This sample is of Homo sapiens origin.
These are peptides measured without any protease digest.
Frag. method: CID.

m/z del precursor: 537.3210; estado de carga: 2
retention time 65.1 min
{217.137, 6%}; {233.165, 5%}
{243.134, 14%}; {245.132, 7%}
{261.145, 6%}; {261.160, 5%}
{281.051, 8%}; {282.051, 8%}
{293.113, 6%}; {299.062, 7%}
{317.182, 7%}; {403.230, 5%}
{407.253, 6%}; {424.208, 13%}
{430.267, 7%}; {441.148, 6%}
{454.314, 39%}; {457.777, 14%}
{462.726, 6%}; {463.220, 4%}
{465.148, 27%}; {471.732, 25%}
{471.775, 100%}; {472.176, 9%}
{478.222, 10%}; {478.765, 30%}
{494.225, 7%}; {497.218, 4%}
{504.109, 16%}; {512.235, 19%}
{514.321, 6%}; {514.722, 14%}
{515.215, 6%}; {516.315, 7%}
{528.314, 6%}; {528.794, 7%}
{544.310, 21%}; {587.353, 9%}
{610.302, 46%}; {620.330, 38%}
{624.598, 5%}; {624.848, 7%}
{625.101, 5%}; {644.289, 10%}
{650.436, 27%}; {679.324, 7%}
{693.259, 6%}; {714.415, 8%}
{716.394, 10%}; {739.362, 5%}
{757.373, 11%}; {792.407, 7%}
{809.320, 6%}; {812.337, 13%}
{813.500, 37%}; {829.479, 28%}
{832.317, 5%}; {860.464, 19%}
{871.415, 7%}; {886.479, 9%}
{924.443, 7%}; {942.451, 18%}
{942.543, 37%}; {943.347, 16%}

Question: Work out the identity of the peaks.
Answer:
| m/z | ion |
|---|---|
| 243.134 | y2-H2O |
| 261.145 | y2 |
| 407.253 | b7++ |
| 424.208 | y3 |
| 454.314 | b4 |
| 471.775 | b8++ |
| 528.314 | precursor-H2O++ |
| 620.330 | y5 |
| 650.436 | b6 |
| 813.500 | b7 |
| 942.543 | b8 |

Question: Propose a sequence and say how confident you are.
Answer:
* ARLLPVYEL (confident)